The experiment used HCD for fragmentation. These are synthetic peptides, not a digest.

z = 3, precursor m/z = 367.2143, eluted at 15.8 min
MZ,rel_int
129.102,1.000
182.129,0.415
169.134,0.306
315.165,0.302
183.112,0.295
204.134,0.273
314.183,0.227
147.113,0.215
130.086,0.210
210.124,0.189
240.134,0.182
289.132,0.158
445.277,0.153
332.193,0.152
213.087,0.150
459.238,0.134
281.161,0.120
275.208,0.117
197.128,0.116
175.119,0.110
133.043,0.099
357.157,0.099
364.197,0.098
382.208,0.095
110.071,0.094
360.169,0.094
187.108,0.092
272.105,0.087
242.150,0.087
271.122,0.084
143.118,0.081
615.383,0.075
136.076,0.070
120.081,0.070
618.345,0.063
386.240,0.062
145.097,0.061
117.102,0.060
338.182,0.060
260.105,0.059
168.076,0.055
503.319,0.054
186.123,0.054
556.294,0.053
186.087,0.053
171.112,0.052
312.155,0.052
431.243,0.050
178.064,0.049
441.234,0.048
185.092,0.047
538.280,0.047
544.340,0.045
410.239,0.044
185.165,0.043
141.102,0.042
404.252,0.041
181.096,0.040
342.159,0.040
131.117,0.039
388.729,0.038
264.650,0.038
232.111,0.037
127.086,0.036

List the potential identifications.
PVC[Carbamidomethyl]KAVIQGK - 0.99

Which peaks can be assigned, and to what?
147.11 [y1] | 204.13 [y2] | 332.19 [y3] | 445.28 [y4] | 544.34 [y5] | 615.38 [y6] | 197.13 [b2] | 357.16 [b3] | 556.29 [b5] | 129.10 [y1-H2O] | 130.09 [y1-NH3] | 186.12 [y2-H2O] | 187.11 [y2-NH3] | 314.18 [y3-H2O] | 315.17 [y3-NH3] | 538.28 [b5-H2O] | 169.13 [a2] | 360.17 [int. C[Carbamidomethyl]KA] | 459.24 [int. VC[Carbamidomethyl]KA] | 133.04 [C(cam) immonium]

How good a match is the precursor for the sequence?
Computed m/z 367.2146, giving -0.8 ppm error.

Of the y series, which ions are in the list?
y1, y2, y3, y4, y5 and y6.

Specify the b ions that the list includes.
b2, b3 and b5.